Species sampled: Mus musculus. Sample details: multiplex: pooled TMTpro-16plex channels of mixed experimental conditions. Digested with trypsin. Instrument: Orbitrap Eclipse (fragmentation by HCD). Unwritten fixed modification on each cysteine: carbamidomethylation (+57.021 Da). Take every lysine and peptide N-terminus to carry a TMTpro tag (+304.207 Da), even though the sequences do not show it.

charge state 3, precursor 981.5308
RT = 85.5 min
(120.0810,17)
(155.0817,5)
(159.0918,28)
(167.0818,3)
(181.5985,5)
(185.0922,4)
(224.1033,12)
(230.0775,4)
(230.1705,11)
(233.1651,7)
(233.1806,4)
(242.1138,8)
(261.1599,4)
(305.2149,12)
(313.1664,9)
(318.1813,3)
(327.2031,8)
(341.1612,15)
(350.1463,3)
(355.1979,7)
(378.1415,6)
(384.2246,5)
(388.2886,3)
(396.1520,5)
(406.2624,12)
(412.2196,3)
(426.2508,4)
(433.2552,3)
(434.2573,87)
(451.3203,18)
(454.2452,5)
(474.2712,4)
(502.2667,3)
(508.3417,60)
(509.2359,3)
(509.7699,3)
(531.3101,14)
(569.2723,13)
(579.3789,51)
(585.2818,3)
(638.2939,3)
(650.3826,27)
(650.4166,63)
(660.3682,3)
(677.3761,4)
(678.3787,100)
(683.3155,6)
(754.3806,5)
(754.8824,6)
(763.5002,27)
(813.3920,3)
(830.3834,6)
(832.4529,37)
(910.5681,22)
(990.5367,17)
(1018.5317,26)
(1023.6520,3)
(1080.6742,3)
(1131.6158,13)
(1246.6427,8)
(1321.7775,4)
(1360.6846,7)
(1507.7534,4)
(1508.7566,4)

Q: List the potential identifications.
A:
1) EPFPGWIDNFNGPSGLFIAAGK (near certain)

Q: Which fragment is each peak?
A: 678.3787: b3, 434.2573: b1, 650.4166: y4, 508.3417: y2, 579.3789: y3, 832.4529: b5, 159.0918: W immonium, 763.5002: y5, 650.3826: a3, 1018.5317: b6, 910.5681: y6, 451.3203: y1, 120.0810: F immonium, 990.5367: a6, 341.1612: internal PGW, 531.3101: b2, 569.2723: internal PGWID, 1131.6158: b7, 406.2624: a1, 224.1033: internal GPS-18, 305.2149: tag ion, 1246.6427: b8, 242.1138: internal GPS, 1360.6846: b9, 355.1979: internal PSGL, 233.1651: internal LF-28, 683.3155: internal PGWIDN, 454.2452: internal PGWI, 155.0817: internal PG, 230.0775: internal DN, 1508.7566: b10 isotope, 261.1599: internal LF, 185.0922: internal PS, 1507.7534: b10, 1321.7775: y11, 167.0818: internal PS-18, 318.1813: internal GLF, 660.3682: b3-18, 502.2667: internal PSGLF, 1080.6742: y8, 1023.6520: y7, 585.2818: internal PFPGW

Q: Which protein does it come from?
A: Fatty acyl-CoA reductase 1 (Far1, Q922J9), residues 238 to 259.

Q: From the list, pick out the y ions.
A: y1, y2, y3, y4, y5, y6, y7, y8 and y11.

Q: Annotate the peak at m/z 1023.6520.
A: m/z 1023.6520 is y7: the last 7 residues (LFIAAGK), charge 1+.